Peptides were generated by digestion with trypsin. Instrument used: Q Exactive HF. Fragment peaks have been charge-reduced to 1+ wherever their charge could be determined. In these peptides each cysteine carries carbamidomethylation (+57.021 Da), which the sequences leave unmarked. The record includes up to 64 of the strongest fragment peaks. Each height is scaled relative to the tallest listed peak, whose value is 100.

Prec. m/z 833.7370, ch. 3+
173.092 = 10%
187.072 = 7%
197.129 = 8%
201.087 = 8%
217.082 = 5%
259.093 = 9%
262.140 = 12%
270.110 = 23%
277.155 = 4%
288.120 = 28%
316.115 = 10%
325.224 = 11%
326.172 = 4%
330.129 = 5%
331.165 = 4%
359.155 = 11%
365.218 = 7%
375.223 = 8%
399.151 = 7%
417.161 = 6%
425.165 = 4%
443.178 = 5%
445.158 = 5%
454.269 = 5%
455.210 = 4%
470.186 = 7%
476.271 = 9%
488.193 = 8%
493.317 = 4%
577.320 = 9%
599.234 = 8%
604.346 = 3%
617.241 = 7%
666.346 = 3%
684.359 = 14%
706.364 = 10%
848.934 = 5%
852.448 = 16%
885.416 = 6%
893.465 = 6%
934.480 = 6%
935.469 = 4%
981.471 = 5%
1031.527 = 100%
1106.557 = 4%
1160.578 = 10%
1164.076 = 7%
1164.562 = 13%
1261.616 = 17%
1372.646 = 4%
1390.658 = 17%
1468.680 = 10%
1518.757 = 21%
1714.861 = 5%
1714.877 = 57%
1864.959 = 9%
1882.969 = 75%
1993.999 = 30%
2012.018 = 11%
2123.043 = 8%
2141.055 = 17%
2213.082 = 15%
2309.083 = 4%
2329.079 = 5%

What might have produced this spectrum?
ATDAEEPAPVKETEPVEETTLDK (firm)

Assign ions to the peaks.
173.092: b2, 187.072: internal DA, 197.129: internal PV, 201.087: internal AE, 217.082: internal TD, 259.093: internal EE, 262.140: y2, 270.110: b3-H2O, 288.120: b3, 316.115: internal DAE, 325.224: internal PVK, 326.172: internal EPV, 330.129: internal AEE, 331.165: a4, 359.155: b4, 365.218: internal PAPV, 375.223: y3, 417.161: internal TDAE, 445.158: internal DAEE, 454.269: internal PVKE, 470.186: b5-H2O, 476.271: y4, 488.193: b5, 493.317: internal PAPVK, 577.320: y5, 599.234: b6-H2O, 617.241: b6, 684.359: internal PVKETE, 706.364: y6, 848.934: y15-H2O++, 893.465: y16++, 934.480: y8, 1031.527: y9, 1106.557: y20++, 1160.578: y10, 1164.076: y21++, 1261.616: y11, 1372.646: y12-H2O, 1390.658: y12, 1468.680: b14, 1518.757: y13, 1714.877: y15, 1864.959: y17-H2O, 1882.969: y17, 1993.999: y18-H2O, 2012.018: y18, 2123.043: y19-H2O, 2141.055: y19, 2309.083: y21-H2O

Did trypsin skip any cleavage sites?
No cut occurred after K11, so the count is 1.

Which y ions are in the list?
y2, y3, y4, y5, y6, y8, y9, y10, y11, y12, y13, y15, y16, y17, y18, y19, y20 and y21.

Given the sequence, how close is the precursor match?
The m/z should be 833.7377 in theory, so the error is -0.8 ppm.

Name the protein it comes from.
AMP-activated protein kinase glycogen-binding domain-containing protein (SMACR_07073, A0A8S8ZLW7), residues 851 to 873.